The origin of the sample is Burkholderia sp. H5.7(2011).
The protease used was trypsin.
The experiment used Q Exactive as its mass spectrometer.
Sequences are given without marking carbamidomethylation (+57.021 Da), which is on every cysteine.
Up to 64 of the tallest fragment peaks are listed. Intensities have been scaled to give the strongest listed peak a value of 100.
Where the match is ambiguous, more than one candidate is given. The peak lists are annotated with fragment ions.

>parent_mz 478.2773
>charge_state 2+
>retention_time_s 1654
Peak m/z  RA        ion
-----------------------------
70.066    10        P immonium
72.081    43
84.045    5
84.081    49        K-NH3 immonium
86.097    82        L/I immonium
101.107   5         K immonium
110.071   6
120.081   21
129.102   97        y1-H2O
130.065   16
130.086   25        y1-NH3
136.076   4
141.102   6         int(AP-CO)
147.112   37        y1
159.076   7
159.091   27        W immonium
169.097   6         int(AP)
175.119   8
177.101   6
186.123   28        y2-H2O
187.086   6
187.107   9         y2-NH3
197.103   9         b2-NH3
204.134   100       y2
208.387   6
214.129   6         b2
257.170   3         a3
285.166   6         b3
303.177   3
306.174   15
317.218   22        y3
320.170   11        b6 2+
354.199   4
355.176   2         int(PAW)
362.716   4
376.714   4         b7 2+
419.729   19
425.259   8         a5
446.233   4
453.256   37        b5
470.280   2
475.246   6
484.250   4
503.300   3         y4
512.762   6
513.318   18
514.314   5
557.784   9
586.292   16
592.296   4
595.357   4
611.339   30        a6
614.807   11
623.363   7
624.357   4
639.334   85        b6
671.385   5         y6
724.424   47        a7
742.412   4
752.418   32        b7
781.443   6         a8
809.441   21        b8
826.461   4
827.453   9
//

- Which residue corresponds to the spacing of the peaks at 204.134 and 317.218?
  Measured gap 113.084 versus residue mass 113.084: a match to leucine or isoleucine (L/I).

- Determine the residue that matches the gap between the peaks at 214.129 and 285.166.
  The interval measures 71.037 and matches alanine (A), residue mass 71.037.

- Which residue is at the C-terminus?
  The residue is lysine (K).

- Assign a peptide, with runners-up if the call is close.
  {"GRAPAWLGK": 0.99}

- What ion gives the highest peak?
  Assignment for m/z 204.134: y2, i.e. the last 2 residues (GK), charge 1+.